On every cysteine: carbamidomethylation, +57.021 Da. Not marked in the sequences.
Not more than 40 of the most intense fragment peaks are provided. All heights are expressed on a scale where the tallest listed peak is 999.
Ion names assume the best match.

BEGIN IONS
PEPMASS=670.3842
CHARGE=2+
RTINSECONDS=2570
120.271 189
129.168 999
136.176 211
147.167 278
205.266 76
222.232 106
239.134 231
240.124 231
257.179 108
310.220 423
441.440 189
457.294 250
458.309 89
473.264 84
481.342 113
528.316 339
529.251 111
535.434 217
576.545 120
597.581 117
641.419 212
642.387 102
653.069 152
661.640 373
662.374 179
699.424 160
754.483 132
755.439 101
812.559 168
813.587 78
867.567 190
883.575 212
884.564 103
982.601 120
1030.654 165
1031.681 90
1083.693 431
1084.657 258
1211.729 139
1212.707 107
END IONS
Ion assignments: no ion series assigned
Candidate sequences: unknown

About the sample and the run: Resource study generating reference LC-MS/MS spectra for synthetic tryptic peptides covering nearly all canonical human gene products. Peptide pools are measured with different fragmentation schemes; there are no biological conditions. Dissociation method: HCD. No biological sample was used; the peptides were synthesised.